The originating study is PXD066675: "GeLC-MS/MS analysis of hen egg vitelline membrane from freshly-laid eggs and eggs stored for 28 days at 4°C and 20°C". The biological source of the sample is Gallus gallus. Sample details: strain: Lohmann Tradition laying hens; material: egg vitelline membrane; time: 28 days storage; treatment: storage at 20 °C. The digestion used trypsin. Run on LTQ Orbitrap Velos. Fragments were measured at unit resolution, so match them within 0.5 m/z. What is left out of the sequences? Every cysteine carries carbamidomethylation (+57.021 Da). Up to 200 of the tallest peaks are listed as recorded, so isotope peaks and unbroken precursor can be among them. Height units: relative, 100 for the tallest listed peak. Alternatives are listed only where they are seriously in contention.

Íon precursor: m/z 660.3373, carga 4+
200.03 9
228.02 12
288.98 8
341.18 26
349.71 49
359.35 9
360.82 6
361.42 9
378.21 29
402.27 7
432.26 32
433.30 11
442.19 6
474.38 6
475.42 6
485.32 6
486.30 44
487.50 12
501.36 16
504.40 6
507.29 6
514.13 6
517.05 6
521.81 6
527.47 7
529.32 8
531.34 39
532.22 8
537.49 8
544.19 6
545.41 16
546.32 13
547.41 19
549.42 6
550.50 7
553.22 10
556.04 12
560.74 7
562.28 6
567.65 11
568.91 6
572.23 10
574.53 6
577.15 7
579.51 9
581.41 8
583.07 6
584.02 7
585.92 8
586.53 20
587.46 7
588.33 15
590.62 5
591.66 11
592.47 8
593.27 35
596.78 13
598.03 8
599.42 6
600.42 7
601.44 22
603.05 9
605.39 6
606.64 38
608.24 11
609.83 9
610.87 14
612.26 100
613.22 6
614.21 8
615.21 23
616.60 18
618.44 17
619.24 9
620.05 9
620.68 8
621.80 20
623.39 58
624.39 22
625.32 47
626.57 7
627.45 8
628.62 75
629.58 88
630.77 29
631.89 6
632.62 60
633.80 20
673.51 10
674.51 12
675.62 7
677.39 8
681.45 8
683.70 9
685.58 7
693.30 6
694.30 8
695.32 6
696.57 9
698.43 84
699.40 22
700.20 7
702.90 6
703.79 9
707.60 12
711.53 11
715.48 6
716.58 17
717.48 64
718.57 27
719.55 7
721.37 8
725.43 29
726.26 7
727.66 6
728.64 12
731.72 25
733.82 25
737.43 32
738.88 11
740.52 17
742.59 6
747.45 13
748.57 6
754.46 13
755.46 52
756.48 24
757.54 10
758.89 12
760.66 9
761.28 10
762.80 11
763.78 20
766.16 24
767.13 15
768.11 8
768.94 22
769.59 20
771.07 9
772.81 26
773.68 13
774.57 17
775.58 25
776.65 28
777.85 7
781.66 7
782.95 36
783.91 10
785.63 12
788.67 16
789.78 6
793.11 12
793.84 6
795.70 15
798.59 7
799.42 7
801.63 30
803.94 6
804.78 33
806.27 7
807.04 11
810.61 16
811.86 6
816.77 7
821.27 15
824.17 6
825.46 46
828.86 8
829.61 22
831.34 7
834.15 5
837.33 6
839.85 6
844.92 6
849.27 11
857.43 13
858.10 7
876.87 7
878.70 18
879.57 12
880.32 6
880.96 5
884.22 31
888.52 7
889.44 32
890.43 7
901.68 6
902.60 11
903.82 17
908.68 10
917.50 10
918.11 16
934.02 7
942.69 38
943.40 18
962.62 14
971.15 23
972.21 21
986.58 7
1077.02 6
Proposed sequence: NLIYITCHLKVTP(+15.99)ADQGPDPQNK (leaning, 70%); alternatively NLIYITCH(+15.99)LKVTPADQGPDPQNK (doubtful, 10%)
Protein match: Zona pellucida sperm-binding protein 3 (ZP3, P79762); Residues: 289-311; Taxon: Gallus gallus; Measured neutral mass: 2637.320 Da
Marked peaks (first sequence):
y(4)	486.30
y(5)	601.44
y(6)	698.43
y(6) 2+	349.71
y(7)	755.46
y(21) 3+	804.78
b(3)	341.18
b(13) 2+	785.63
b(14) 2+	821.27
b(16) 2+	942.69
b(17) 2+	971.15
b(15) 2+ or b(7)	878.70
y(6) isotope	699.40
y(7) isotope	756.48